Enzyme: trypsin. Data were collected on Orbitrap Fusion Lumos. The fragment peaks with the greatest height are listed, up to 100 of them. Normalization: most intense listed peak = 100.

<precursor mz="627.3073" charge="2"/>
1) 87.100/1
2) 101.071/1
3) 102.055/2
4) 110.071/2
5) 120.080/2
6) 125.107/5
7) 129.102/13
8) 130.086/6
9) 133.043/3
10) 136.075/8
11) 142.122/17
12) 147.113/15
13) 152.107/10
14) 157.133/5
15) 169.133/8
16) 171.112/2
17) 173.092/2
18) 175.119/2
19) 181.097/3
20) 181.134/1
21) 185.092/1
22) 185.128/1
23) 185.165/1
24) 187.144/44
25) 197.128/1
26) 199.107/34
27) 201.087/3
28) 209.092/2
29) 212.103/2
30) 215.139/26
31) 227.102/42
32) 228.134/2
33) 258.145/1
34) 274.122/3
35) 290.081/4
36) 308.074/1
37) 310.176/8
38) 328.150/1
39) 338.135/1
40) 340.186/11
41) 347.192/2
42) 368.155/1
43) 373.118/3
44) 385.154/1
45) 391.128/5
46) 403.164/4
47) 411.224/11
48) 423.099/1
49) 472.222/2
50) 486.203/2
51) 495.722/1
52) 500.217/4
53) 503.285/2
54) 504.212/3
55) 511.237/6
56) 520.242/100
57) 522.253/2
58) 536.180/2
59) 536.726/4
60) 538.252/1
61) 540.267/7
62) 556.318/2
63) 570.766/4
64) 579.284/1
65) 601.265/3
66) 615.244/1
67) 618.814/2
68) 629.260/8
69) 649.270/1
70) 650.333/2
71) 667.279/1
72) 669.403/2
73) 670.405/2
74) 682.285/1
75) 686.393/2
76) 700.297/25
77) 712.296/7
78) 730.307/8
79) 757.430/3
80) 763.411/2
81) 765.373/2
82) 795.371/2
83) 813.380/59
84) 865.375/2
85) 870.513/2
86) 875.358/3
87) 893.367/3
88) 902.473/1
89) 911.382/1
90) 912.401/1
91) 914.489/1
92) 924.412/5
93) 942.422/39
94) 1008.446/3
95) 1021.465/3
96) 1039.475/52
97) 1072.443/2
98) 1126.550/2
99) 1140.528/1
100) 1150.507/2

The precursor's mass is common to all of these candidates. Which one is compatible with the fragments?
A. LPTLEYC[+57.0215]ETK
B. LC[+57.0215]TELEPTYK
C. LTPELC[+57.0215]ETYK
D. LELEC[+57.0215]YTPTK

Chosen: C (LTPELC[+57.0215]ETYK). The b and y ions that match come to 5 for A, 7 for B, 12 for C and 3 for D.

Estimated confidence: 99%
Peak identities:
147.113: y1
310.176: y2
411.224: y3
540.267: y4
700.297: y5
813.380: y6
942.422: y7
1039.475: y8
520.242: y8(2+)
1140.528: y9
570.766: y9(2+)
215.139: b2
129.102: y1-H2O
130.086: y1-NH3
522.253: y4-H2O
682.285: y5-H2O
795.371: y6-H2O
924.412: y7-H2O
1021.465: y8-H2O
511.237: y8-H2O(2+)
197.128: b2-H2O
187.144: a2
171.112: TP-CO internal
181.097: TP-H2O internal
199.107: TP internal
209.092: PE-H2O internal
227.102: PE internal
274.122: LC[+57.0215] internal
290.081: C[+57.0215]E internal
328.150: TPE internal
340.186: PEL internal
373.118: C[+57.0215]ET-H2O internal
385.154: ELC[+57.0215]-H2O internal
391.128: C[+57.0215]ET internal
403.164: ELC[+57.0215] internal
500.217: PELC[+57.0215] internal
504.212: LC[+57.0215]ET internal
629.260: PELC[+57.0215]E internal
730.307: PELC[+57.0215]ET internal
102.055: immonium E
133.043: immonium C(cam)
136.075: immonium Y